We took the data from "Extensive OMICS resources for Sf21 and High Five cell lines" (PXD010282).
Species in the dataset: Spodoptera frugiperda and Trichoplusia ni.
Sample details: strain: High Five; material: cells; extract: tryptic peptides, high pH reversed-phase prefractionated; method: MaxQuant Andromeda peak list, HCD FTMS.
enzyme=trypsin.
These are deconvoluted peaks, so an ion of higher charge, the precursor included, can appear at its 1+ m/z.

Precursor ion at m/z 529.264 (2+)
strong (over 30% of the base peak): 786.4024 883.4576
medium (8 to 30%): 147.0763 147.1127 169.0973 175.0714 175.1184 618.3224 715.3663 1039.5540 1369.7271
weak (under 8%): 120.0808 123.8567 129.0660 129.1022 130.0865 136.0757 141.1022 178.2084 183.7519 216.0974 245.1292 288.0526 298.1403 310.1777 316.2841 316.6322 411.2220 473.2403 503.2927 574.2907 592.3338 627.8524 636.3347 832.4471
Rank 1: SSPAELYYK
Confidence: 99%
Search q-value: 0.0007
Observed mass: 1056.513 Da
Stretches of unproven order: E5-L6
Fragment assignments:
147.1127	y1
310.1777	y2
473.2403	y3
715.3663	y5
786.4024	y6
883.4576	y7
175.0714	b2
129.1022	y1-H2O
130.0865	y1-NH3
147.0763	a2
141.1022	int. PA-CO
169.0973	int. PA
298.1403	int. PAE
411.2220	int. PAEL
574.2907	int. PAELY
136.0757	Y immonium